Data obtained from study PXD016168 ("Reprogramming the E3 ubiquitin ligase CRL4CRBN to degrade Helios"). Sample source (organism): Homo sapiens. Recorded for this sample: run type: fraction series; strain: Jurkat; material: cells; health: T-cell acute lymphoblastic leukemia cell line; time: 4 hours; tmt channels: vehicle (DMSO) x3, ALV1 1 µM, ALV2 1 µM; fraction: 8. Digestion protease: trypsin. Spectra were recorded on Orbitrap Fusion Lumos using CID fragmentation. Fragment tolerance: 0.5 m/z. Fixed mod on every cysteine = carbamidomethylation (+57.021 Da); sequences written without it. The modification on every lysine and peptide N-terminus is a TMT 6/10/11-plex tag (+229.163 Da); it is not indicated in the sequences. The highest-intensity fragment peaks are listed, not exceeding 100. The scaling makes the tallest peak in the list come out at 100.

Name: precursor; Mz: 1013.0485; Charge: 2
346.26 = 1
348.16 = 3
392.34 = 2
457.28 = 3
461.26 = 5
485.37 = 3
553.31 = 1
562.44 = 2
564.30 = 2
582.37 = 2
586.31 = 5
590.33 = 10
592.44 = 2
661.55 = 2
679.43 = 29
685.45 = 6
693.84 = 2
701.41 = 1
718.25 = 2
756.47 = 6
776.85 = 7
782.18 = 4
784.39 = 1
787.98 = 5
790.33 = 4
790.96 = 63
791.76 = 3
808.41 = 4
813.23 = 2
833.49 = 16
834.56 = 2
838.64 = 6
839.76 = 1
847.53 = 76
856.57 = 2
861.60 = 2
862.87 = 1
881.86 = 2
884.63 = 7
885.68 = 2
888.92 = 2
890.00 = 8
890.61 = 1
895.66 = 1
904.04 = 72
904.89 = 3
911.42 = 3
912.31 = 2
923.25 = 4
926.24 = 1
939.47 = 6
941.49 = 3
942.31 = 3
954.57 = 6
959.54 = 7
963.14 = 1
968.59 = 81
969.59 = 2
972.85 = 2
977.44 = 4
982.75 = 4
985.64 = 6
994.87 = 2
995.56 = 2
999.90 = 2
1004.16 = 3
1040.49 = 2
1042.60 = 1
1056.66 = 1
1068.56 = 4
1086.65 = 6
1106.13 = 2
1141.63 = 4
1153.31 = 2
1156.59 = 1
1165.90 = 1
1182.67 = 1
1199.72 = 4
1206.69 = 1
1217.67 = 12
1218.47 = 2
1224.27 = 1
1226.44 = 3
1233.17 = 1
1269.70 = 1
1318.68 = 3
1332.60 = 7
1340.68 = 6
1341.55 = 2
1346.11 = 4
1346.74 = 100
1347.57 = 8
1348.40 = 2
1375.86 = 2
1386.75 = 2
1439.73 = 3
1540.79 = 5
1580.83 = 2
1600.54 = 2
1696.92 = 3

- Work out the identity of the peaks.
  a3 at 457.28, y8-H2O++ at 461.26, b3 at 485.37, b4 at 586.31, y6 at 679.43, b5 at 685.45, b6 at 756.47, y7-H2O at 790.33, b13++ at 790.96, y7 at 808.41, b14++ at 847.53, b7 at 884.63, b7 M+1 at 885.68, b15++ at 904.04, y8 at 939.47, b16++ or b8-NH3 at 968.59, b8 at 985.64, precursor-H2O++ at 1004.16, b9-H2O at 1068.56, b9 at 1086.65, y10 at 1141.63, b10-H2O at 1199.72, b10 at 1217.67, y12 at 1340.68, y12 M+1 at 1341.55, b11 at 1346.74, b11 M+1 at 1347.57, y13 at 1439.73, y14 at 1540.79, y16 at 1696.92

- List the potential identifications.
  VGVTVAQTTMEPHLLEA
Match confidence: confident, 99%

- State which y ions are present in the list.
  y6, y7, y8, y10, y12, y13, y14 and y16.